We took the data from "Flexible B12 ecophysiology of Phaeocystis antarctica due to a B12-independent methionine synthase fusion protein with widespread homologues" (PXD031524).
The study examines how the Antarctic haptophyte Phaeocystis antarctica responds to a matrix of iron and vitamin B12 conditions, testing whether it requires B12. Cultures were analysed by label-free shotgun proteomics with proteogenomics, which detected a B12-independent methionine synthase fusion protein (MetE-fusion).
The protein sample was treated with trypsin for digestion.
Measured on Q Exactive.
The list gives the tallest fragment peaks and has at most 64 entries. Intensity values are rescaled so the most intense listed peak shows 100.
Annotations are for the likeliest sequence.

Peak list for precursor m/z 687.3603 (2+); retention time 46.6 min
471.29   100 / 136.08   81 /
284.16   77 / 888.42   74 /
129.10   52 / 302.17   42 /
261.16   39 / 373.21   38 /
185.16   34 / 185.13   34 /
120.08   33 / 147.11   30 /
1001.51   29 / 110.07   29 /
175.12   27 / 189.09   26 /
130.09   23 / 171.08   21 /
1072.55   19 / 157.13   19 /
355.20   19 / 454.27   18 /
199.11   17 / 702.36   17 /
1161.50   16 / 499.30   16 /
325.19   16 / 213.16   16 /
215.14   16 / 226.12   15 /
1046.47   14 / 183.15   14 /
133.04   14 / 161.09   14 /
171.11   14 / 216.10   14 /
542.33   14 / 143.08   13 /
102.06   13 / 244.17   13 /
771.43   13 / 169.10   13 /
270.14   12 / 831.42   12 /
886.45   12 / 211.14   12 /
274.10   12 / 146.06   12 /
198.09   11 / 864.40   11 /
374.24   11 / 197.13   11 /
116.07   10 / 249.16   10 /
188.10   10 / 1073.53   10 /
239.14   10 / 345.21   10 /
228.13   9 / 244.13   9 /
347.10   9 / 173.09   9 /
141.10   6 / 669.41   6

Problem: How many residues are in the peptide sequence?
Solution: It has 13 residues.

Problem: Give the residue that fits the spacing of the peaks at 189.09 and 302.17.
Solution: The spacing comes out at 113.08. That corresponds to leucine or isoleucine (L/I), residue mass 113.08.

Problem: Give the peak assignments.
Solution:
147.11: y1 +K
261.16: y2 +N
374.24: y3 +L
471.29: y4 +P
542.33: y5 +A
702.36: y6 +C[Carbamidomethyl]
888.42: y8 +GE
1001.51: y9 +L
1072.55: y10 +A
189.09: b2 +ST
302.17: b3 +L
373.21: b4 +A
129.10: y1-H2O
130.09: y1-NH3
244.13: y2-NH3
454.27: y4-NH3
171.08: b2-H2O
284.16: b3-H2O
355.20: b4-H2O
161.09: a2
345.21: a4
141.10: int(AP-CO)
157.13: int(LA-CO)
169.10: int(AP)
171.11: int(LG)
183.15: int(PL-CO)
185.13: int(LA)
197.13: int(TL-H2O)
211.14: int(PL)
215.14: int(TL)
228.13: int(LN)
325.19: int(PLN)
347.10: int(GEC[Carbamidomethyl])
102.06: imm(E)
133.04: imm(C(cam))

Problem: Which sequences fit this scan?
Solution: STLALGEC[Carbamidomethyl]APLNK 0.99

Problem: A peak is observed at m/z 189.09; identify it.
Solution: m/z 189.09 is identified as b2, representing the first 2 residues (ST), charge 1+.

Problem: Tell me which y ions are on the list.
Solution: y1, y2, y3, y4, y5, y6, y8, y9 and y10.

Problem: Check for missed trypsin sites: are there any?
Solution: Zero missed sites.

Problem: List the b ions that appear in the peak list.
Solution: b2, b3 and b4.